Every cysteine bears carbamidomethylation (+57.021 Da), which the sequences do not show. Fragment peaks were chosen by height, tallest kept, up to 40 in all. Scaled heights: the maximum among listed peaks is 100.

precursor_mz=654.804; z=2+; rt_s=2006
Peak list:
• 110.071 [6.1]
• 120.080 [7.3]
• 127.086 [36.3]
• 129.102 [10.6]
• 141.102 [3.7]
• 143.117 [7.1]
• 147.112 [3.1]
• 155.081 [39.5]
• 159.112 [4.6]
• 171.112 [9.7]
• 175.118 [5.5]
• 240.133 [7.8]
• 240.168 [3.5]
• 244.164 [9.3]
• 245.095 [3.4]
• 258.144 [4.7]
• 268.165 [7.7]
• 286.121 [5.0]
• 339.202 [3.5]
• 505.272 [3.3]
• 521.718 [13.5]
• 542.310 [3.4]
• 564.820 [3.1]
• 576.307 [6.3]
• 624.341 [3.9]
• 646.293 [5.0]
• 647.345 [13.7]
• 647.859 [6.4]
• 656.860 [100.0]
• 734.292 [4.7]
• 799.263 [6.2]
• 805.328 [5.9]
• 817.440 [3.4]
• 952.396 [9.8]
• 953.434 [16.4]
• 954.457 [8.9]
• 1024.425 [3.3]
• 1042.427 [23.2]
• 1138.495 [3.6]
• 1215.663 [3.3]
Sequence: VASVFANADKGDD (90%)
Formula: C55H85N15O22
Theoretical neutral mass: 1307.5994 Da
Matched intensity: 16%
Source protein: Protein polybromo-1 (PBRM1, Q86U86)
Residues: 1097-1109
Taxon: Homo sapiens
Observed mass: 1307.593 Da
Peptide ends: one end was not made by the enzyme
Assigned peaks: imm(F) at 120.080, a2 at 143.117, b2 at 171.112, b3-18 at 240.133, b3 at 258.144, b4-18 at 339.202, precursor-17^2 at 646.293, y7 at 734.292, y8 at 805.328, y9 at 952.396, y11 at 1138.495

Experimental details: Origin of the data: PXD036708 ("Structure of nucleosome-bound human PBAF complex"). The sample under study is from Homo sapiens. Sample conditions: strain: Expi293F; material: purified recombinant PBAF complex bound to acetylated nucleosome; treatment: DSS cross-linking with ADP-BeF3. The digesting enzyme was trypsin. Peptides were fragmented with HCD and the spectra were recorded on Q Exactive.